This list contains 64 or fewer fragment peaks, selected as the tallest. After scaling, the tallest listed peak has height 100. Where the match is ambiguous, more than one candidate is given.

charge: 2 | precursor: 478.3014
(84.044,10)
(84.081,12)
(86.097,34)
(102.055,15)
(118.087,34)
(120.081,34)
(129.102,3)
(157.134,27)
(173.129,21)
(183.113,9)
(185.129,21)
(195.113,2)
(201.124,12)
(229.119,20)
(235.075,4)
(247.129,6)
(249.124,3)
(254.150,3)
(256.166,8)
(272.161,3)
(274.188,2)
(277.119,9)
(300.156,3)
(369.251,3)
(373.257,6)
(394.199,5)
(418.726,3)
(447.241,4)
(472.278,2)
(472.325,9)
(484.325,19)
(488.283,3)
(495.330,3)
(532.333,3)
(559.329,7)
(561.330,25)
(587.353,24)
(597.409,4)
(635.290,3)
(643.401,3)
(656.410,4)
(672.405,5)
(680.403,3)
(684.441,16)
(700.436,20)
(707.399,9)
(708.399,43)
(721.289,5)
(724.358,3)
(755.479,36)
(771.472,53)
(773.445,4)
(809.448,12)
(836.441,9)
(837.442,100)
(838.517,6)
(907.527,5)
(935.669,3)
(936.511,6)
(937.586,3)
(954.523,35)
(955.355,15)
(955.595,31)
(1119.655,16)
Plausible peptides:
- ALALDVVRV (99%)
Elemental formula: C43H78N12O12
Error: +2.1 ppm
Cleavages seen: 7 of 8
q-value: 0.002
Protein: Transmembrane protein 132A (TMEM132A, Q24JP5)
Position in protein: 26-34
Protein's organism: Homo sapiens
Precursor neutral mass: 954.588 Da
Order not shown by the fragments: A1-L2
Annotated peaks: y1 at 118.087, y2 at 274.188, y3 at 373.257, y4 at 472.325, y5 at 587.353, y6 at 700.436, y7 at 771.472, b2 at 185.129, b3 at 256.166, b4 at 369.251, b8 at 838.517, a2 at 157.134, parent at 955.595, internal-ALD at 300.156, immonium L/I at 86.097
Likely co-fragmented peptide: SLASLPLRV, charge 2, m/z 478.30; its peaks: b2 at 201.124, b3 at 272.161, b5 at 472.278, y4 at 484.325, y5 at 597.409, y6 at 684.441, y7 at 755.479

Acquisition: Species: Homo sapiens. The peptides were not produced by a protease digestion step. Data acquired on Orbitrap Fusion.